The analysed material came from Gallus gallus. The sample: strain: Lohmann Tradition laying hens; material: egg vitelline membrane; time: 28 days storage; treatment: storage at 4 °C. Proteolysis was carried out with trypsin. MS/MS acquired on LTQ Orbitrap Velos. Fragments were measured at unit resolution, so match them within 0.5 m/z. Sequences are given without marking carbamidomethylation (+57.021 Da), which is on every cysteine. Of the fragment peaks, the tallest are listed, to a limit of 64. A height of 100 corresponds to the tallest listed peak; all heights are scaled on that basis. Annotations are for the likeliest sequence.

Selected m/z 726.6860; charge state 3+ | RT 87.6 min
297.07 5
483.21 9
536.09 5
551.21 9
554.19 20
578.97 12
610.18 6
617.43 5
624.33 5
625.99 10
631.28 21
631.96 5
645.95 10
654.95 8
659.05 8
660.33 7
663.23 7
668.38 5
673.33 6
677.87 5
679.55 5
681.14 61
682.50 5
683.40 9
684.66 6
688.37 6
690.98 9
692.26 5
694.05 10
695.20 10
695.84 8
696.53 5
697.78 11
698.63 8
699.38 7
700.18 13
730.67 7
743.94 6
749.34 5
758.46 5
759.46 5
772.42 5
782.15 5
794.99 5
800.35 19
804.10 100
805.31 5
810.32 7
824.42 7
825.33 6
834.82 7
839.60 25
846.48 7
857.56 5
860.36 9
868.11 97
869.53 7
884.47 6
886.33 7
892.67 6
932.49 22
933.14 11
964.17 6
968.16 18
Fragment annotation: y5 = 624.33, y7 = 860.36, y10^2 = 551.21, y11^2 = 631.28, y12^2 = 681.14, y14^2 = 804.10, y15^2 = 839.60, y16^2 = 868.11, y16^3 = 578.97, y17^2 = 932.49, y18^2 = 968.16, y18^3 = 645.95, b3-18 = 297.07, b5-18 = 483.21, b8-18 = 800.35, b6-18 or y15-18^3 = 554.19
Top hit: ENAEGAFVVCGALHVAYNTR
ID confidence: almost certain, 99%
Elemental formula: C94H144N28O30S
Calculated monoisotopic mass: 2177.0324 Da
Explained intensity: 58%
Backbone bonds with an ion: 10 of 19
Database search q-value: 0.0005
Species: Gallus gallus
Observed mass: 2177.036 Da
Order taken from the database: E1-N2, F7-V8, G11-L13, H14-V15, A16-R20